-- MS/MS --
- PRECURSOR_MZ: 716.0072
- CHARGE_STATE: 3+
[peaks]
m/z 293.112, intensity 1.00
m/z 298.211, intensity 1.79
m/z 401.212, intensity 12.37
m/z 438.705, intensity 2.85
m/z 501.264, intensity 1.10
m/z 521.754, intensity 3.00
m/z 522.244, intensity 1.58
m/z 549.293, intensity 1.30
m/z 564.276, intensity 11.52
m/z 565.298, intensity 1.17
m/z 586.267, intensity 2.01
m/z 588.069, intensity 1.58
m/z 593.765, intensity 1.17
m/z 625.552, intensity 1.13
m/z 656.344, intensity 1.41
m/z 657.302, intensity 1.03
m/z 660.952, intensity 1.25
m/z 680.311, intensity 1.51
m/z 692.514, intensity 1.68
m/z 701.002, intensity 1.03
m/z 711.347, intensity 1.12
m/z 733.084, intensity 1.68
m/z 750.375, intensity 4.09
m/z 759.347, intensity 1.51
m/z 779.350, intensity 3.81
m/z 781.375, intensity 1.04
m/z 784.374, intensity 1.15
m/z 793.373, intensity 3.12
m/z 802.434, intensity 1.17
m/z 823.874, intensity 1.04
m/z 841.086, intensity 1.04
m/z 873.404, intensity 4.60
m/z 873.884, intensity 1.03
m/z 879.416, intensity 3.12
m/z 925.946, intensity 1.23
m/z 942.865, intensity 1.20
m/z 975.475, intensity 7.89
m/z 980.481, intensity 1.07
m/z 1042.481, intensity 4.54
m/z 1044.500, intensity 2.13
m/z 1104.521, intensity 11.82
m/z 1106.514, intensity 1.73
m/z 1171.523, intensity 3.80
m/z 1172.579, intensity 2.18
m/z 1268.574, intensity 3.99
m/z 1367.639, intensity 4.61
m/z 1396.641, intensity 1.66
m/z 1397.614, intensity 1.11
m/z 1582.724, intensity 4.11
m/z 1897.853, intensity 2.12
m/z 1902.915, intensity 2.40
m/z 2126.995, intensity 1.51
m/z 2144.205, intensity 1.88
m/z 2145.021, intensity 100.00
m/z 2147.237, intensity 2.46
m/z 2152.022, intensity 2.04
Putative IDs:
* KTDGVYDPVEYEK(cm)YPER: more likely than not
Ion assignments: {"y3": 401.212, "b8²⁺": 438.705, "b5": 501.264, "y4": 564.276, "y8²⁺": 586.267, "y5": 750.375, "b7": 779.350, "b14²⁺": 873.404, "y6": 879.416, "b9": 975.475, "y7": 1042.481, "b10": 1104.521, "y8": 1171.523, "y10": 1367.639, "b12": 1396.641, "b13": 1582.724}

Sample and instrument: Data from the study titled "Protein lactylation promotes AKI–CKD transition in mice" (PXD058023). Sample from Mus musculus. Conditions of this sample: material: kidney. The enzyme used for digestion was trypsin. Data acquired on timsTOF Pro. Charge deconvolution was applied to those fragments whose charge was readable.